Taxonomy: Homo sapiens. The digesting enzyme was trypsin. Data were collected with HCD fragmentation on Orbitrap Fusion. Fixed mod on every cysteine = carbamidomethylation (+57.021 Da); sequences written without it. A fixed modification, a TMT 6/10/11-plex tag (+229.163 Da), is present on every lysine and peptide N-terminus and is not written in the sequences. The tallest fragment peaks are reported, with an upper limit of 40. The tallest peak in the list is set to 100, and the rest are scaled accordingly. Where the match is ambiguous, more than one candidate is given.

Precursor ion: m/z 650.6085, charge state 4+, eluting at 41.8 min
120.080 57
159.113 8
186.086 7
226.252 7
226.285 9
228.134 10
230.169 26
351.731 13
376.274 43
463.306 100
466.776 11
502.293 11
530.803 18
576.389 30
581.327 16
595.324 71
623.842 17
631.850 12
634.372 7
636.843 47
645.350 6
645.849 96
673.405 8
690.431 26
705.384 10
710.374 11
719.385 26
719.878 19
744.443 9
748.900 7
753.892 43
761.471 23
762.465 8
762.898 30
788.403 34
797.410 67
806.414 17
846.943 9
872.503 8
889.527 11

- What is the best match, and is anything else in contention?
  1. KDTEAGETFSSVQANLSK (0.99)

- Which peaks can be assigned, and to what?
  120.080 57 F immonium
159.113 8 ?
186.086 7 internal AN
226.252 7 ?
226.285 9 ?
228.134 10 internal VQ
230.169 26 whole tag
351.731 13 b2²⁺
376.274 43 y1
463.306 100 y2
466.776 11 b4²⁺
502.293 11 b5²⁺
530.803 18 b6²⁺
576.389 30 y3
581.327 16 ?
595.324 71 b7²⁺
623.842 17 ?
631.850 12 ?
634.372 7 ?
636.843 47 b8-H2O²⁺
645.350 6 ?
645.849 96 b8²⁺
673.405 8 y4-NH3
690.431 26 y4
705.384 10 ?
710.374 11 b9-H2O²⁺
719.385 26 b9²⁺
719.878 19 ?
744.443 9 y5-NH3
748.900 7 ?
753.892 43 b10-H2O²⁺
761.471 23 y5
762.465 8 ?
762.898 30 b10²⁺
788.403 34 ?
797.410 67 b11-H2O²⁺
806.414 17 b11²⁺
846.943 9 b12-H2O²⁺
872.503 8 y6-NH3
889.527 11 y6

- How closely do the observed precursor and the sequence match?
  The calculated m/z comes out at 650.6100, for an error of -2.3 ppm.